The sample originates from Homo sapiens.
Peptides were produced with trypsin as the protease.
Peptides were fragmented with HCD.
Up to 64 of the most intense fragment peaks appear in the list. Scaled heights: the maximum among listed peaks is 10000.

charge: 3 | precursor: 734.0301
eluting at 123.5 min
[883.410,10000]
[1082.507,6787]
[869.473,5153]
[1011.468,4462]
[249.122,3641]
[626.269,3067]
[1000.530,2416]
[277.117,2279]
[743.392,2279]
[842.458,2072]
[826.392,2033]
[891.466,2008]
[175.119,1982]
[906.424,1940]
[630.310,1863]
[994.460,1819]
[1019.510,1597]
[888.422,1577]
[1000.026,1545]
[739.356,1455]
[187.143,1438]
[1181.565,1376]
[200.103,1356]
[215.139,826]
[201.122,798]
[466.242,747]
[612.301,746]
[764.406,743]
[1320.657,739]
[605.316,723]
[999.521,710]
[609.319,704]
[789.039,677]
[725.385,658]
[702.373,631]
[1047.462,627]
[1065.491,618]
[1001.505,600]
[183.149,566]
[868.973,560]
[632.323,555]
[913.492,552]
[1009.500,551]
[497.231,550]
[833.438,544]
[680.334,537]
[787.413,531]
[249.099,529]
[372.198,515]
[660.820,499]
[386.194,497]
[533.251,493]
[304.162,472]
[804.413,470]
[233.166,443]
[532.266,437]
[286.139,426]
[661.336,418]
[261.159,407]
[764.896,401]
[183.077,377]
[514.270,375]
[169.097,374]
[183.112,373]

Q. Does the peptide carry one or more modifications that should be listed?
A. Yes. On the peptide: carbamidomethylation on C17.

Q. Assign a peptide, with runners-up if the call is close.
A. FEPLSSSSALVAQGSLC[+57.0215]SGFR
How sure: high, 99%

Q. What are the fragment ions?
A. y1+ 175.119, y4+ 466.242, y5+ 626.269, y6+ 739.356, y7+ 826.392, y8+ 883.410, y9+ 1011.468, y10+ 1082.507, y11+ 1181.565, b2+ 277.117, b9+ 906.424, b10+ 1019.510, y9-H2O++ 497.231, y10-NH3+ 1065.491, y10-NH3++ 533.251, b9-H2O+ 888.422, b10-H2O+ 1001.505, a2+ 249.122, internal LS-H2O 183.112, internal AQ 200.103, internal LS 201.122